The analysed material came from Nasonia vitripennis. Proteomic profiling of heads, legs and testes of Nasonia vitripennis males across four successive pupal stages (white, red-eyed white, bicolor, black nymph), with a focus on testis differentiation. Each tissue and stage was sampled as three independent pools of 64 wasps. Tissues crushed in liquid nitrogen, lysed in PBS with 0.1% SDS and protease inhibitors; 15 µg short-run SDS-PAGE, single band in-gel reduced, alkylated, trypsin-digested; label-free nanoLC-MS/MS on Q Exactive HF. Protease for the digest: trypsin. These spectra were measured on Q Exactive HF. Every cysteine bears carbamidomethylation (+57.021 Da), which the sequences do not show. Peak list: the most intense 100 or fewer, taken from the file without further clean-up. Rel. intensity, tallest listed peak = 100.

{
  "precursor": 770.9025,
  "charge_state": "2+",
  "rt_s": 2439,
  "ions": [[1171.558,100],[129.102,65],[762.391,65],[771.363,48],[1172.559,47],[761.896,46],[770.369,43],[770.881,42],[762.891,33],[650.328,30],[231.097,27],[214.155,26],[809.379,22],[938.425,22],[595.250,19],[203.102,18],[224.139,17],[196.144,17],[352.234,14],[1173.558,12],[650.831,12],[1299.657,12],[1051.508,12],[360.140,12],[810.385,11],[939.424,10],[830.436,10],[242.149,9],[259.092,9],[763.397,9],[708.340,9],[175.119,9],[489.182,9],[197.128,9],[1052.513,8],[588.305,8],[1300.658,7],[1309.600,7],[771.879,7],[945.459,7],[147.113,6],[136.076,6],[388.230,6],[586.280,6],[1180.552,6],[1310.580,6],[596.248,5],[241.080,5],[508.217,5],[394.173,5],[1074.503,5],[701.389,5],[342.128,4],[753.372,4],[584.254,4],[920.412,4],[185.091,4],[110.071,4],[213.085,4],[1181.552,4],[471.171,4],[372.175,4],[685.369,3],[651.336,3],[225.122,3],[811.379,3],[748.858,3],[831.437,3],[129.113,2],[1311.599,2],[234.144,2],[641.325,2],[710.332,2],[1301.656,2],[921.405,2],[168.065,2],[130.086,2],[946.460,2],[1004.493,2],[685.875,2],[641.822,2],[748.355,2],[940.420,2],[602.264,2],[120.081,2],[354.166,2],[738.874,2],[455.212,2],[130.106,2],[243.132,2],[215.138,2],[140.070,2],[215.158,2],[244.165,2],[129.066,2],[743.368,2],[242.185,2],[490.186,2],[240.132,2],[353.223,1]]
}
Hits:
  QIKPEDEIAEAAAR: 99%
Theoretical neutral mass: 1539.7893 Da; Explained intensity: 49%; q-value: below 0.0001; Measured neutral mass: 1539.790 Da; Order taken from the database: Q1-I2, A9-E10
Fragment ions:
- y11, 1171.558
- precursor-NH3^2+, 762.391
- y11 13C, 1172.559
- precursor-H2O^2+, 761.896
- precursor-NH3^2+ 13C, 762.891
- y12^2+, 650.328
- a2, 214.155
- b2-H2O, 224.139
- b3-H2O, 352.234
- y11 13C2, 1173.558
- y12^2+ 13C, 650.831
- y12, 1299.657
- y8, 830.436
- b2, 242.149
- precursor-NH3^2+ 13C2, 763.397
- y1, 175.119
- y6, 588.305
- y12 13C, 1300.658
- y9, 945.459
- y4, 388.230
- y11^2+, 586.280
- y10, 1074.503
- y7, 701.389
- internal PED, 342.128
- internal PEDEI, 584.254
- internal PEDE, 471.171
- y12^2+ 13C2, 651.336
- b2-NH3, 225.122
- y8 13C, 831.437
- Imm-R, 129.113
- y12-H2O^2+, 641.325
- y12 13C2, 1301.656
- y9 13C, 946.460
- y12-H2O^2+ 13C, 641.822
- internal EI, 243.132
- internal EI-CO, 215.138
- a2 13C, 215.158
- internal IK, 242.185
- b3-NH3, 353.223
Likely also present: TEEELETLSNCSK, charge 2, m/z 770.35; its peaks: y1 147.113, b2 231.097, y2 234.144, b3 360.140, y3 394.173, b4 489.182, y4 508.217, y5 595.250, b5 602.264, y7 809.379, y8 938.425, y9 1051.508, y10 1180.552